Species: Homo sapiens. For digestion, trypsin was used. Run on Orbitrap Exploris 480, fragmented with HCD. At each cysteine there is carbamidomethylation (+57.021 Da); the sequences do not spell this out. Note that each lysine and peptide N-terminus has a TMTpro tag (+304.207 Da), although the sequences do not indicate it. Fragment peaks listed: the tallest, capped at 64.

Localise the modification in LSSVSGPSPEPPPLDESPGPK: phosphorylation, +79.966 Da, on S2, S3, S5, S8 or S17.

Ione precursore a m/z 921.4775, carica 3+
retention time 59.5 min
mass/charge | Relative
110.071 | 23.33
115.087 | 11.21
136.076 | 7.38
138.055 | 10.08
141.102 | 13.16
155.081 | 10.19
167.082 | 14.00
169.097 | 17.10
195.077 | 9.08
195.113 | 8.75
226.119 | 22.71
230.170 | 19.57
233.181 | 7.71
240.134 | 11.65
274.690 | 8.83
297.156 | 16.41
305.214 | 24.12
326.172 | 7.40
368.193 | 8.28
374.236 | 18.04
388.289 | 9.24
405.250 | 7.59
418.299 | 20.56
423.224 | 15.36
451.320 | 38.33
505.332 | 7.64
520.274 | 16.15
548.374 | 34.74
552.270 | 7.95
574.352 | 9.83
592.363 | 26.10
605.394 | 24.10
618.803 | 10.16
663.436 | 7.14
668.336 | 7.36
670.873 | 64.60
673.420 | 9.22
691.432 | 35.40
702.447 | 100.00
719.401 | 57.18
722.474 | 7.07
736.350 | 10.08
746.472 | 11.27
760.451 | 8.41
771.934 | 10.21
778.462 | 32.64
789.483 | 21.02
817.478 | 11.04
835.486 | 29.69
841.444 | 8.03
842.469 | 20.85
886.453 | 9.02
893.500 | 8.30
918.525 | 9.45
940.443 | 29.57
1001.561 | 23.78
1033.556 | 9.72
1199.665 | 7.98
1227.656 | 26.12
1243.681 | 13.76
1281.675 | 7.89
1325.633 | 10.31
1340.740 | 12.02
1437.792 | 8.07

A modification at S8 accounts for b5 at 778.462 and b6 at 835.486, whereas one at S5 does not. b4 at 691.432, b5 at 778.462 and b6 at 835.486: consistent with S8, not with S3. Compatible with b4 at 691.432, b5 at 778.462 and b6 at 835.486: S8. Not compatible: S2. Site = S8; peptide = LSSVSGPS(+79.97)PEPPPLDESPGPK.

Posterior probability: 99%
What each peak is: 155.081 (internal-GP) | 195.113 (internal-PP) | 274.690 (y2^2+) | 305.214 (whole tag) | 326.172 (internal-PLD) | 405.250 (internal-PPPL) | 418.299 (b1) | 423.224 (internal-PPLD) | 451.320 (y1) | 505.332 (b2) | 520.274 (internal-PPPLD) | 548.374 (y2) | 552.270 (internal-PPLDE) | 574.352 (b3-H2O) | 592.363 (b3) | 605.394 (y3) | 663.436 (a4) | 670.873 (y10^2+) | 673.420 (b4-H2O) | 691.432 (b4) | 702.447 (y4) | 719.401 (y11^2+) | 760.451 (b5-H2O) | 778.462 (b5) | 789.483 (y5) | 817.478 (b6-H2O) | 835.486 (b6) | 918.525 (y6) | 1001.561 (b8-H3PO4) | 1033.556 (y7) | 1227.656 (b10-H3PO4) | 1243.681 (y9) | 1325.633 (b10) | 1340.740 (y10) | 1437.792 (y11)